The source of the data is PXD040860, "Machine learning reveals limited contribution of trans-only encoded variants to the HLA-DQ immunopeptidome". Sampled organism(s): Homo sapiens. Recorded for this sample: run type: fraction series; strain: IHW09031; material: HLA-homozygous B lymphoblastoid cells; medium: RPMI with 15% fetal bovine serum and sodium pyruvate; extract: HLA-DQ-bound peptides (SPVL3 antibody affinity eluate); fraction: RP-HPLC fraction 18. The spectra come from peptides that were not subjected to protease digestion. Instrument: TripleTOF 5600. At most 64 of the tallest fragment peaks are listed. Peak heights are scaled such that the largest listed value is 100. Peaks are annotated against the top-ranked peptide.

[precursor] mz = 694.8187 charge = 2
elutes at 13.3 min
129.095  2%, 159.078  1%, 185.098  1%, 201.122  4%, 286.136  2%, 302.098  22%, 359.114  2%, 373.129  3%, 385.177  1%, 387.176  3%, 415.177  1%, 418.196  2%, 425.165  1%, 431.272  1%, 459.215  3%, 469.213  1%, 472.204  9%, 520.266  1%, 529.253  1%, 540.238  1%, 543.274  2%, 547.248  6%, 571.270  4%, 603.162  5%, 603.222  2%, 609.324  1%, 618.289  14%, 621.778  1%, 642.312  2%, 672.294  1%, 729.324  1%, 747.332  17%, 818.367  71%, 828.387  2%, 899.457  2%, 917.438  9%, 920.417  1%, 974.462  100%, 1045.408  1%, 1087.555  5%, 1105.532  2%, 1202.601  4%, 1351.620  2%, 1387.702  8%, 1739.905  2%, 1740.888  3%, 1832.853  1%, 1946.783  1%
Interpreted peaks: 418.196 y4, 547.248 y5, 618.289 y6, 747.332 y7, 818.367 y8, 917.438 y9, 459.215 y9(2+), 974.462 y10, 1087.555 y11, 1202.601 y12, 302.098 b3, 415.177 b4, 472.204 b5, 571.270 b6, 642.312 b7, 621.778 b12(2+), 529.253 y5-18, 729.324 y7-18, 159.078 a2, 543.274 a6, 286.136 DIG internal
Candidates, best first:
1. DADIGVAEAERDAG (0.99)
Chemical formula: C55H89N17O25
Calculated mass: 1387.6216 Da
Matched intensity: 83%
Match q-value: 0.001
Protein: Flotillin-2 (FLOT2, Q14254)
Location: 178-191
Residues the ladder does not order: D1-A2, R11-D12, A13-G14